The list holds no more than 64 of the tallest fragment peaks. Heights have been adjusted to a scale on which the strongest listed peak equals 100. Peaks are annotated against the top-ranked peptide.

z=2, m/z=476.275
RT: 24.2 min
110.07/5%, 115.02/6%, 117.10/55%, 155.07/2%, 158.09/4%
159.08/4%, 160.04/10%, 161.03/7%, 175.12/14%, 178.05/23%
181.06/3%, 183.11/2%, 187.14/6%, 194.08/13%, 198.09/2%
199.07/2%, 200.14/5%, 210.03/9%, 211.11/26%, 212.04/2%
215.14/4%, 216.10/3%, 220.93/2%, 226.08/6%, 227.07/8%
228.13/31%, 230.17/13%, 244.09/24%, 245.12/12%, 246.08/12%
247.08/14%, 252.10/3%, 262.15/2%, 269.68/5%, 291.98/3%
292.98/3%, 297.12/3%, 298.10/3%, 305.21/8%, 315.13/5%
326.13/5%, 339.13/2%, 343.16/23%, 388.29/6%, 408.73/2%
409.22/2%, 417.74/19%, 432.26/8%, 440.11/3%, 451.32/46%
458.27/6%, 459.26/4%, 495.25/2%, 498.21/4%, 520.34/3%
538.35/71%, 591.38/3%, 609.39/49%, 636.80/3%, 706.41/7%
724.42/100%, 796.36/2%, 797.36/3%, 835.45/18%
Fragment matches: 451.32 y1, 538.35 y2, 609.39 y3, 724.42 y4, 228.13 b3, 343.16 b4, 520.34 y2-H2O, 591.38 y3-H2O, 706.41 y4-H2O, 200.14 a3, 159.08 int(AS), 244.09 int(GDA), 305.21 tag ion
Top candidate: AVGDASK(+304.21) (fairly confident, 85%) / something unlisted (doubtful, 15%)
PTMs: a TMTpro tag on K7; Calculated monoisotopic mass: 950.5358 Da; Share of listed intensity explained: 49%; Backbone bonds with an ion: 4 of 6; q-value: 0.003; From protein: Talin-1 (Tln1, P26039); Location: 1215-1221

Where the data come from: Species listed for the study: Acyrthosiphon pisum and Mus musculus. Carbonate membrane enrichment, NEM blocking of free cysteines, Lys-C/trypsin digestion, TMTpro labelling, SDC acid precipitation, DTT de-palmitoylation and iodoacetamide alkylation, high-pH RP fractionation into 20 fractions; nanoLC C18, Orbitrap Exploris 480, HCD. Sample details: material: tissue membrane protein fraction (pooled TMT mix of six tissues); tmt channels: kidney, heart, brain, liver, brown adipose tissue, white adipose tissue (2 replicates each), tissue mixture; extract: SDC-ACE enriched de-palmitoylated peptides; method: TMTpro labelling, high pH RP fractionation, Orbitrap Exploris 480, HCD; fraction: high pH fraction 05. Peptides were generated by digestion with trypsin. The experiment used HCD for fragmentation.